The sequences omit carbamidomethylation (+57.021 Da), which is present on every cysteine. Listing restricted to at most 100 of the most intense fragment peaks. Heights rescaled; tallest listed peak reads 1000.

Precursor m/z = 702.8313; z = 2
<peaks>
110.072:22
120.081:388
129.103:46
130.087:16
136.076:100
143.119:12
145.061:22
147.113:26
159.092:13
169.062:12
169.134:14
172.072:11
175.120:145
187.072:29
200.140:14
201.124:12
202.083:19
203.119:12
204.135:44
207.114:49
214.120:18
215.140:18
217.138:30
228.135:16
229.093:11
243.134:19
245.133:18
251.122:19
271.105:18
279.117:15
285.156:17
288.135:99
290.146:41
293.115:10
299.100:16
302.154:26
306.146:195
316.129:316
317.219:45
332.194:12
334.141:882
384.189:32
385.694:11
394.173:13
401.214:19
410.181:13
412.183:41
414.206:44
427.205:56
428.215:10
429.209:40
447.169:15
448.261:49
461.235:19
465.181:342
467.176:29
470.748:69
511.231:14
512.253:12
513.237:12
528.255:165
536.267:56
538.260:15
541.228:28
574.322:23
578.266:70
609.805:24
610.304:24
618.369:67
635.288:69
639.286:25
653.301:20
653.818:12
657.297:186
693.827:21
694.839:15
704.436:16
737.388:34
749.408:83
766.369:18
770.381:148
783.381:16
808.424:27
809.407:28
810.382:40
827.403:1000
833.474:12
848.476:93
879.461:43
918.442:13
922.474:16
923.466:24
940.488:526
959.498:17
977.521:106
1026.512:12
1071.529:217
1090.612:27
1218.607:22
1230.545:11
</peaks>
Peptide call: [Acetyl]-GSFMLGLETHDR (0.99)
PTMs: acetylation on the N-terminus; Precursor mass error: -1.6 ppm; Matched intensity: 76%; Cleavages seen: 10 of 11; Protein match: COP9 signalosome complex subunit 5 (COPS5, Q92905); Residues: 283-294; Taxon: Homo sapiens; Residues the ladder does not order: G1-S2
Fragment assignments:
175.120: y1
290.146: y2
427.205: y3
528.255: y4
657.297: y5
770.381: y6
385.694: y6²⁺
827.403: y7
414.206: y7²⁺
940.488: y8
470.748: y8²⁺
1071.529: y9
536.267: y9²⁺
1218.607: y10
609.805: y10²⁺
187.072: b2
334.141: b3
465.181: b4
578.266: b5
635.288: b6
1230.545: b11
410.181: y3-NH3
511.231: y4-NH3
639.286: y5-H2O
810.382: y7-NH3
922.474: y8-H2O
923.466: y8-NH3
169.062: b2-H2O
316.129: b3-H2O
447.169: b4-H2O
306.146: a3
693.827: p-H2O²⁺
215.140: int. LE-CO
217.138: int. ML-CO
243.134: int. LE
245.133: int. ML
251.122: int. FM-CO
279.117: int. FM
302.154: int. MLG
110.072: H immonium
120.081: F immonium
610.304: y10²⁺ 13C

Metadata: The sample was sourced from Homo sapiens. Enzymatic digestion was performed using trypsin. The spectra were recorded with HCD fragmentation.